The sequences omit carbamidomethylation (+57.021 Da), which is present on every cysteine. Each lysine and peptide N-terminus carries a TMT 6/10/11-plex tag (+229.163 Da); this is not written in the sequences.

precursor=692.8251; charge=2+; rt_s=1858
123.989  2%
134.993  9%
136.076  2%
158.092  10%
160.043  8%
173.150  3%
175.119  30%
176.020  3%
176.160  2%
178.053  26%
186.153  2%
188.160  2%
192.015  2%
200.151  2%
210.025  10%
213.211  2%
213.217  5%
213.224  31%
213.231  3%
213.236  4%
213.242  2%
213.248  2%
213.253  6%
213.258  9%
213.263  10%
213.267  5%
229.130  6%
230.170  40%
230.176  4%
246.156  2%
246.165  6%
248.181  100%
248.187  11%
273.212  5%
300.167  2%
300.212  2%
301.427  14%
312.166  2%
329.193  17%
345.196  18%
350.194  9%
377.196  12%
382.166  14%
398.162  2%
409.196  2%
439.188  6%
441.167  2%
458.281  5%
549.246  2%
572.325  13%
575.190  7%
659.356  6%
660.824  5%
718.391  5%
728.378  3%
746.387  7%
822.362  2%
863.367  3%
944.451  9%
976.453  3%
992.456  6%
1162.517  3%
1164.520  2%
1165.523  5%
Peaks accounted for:
y1-NH3: 158.092
y1: 175.119
y2-NH3: 229.130
tag ion: 230.170
y2: 246.156
b1: 345.196
y3: 377.196
y7-H2O(2+): 398.162
b2: 458.281
b3: 572.325
b4: 659.356
p-CH4SO(2+): 660.824
a5: 718.391
b5-H2O: 728.378
b5: 746.387
y8-CH4SO: 863.367
b7-CH4SO: 944.451
y9-CH4SO: 976.453
Peptide call: DLNSSM[Oxidation]DMAR
Posterior probability: 85%
Also possible: DLNSSMDM[Oxidation]AR (confidence 15%)
Localization is not certain.
Modifications: oxidation on M6
Intensity explained: 32%
Bonds covered: 8 of 9
Protein: Synaptic Ras GTPase activating protein 1 homolog (rat) (Syngap1, A0A0J9YUM2)
Neutral mass: 1383.636 Da

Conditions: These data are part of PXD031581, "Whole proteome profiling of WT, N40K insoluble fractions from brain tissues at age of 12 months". Organism(s): Mus musculus. Sample conditions: run type: fraction series; material: hippocampus; time: 12 months of age; extract: RIPA-insoluble fraction (8 M urea, 2% SDS); tmt mix: wild type and N40K transgenic; fraction: 33. Enzyme used for proteolysis: trypsin. Precursors were fragmented using HCD; instrument: Q Exactive HF.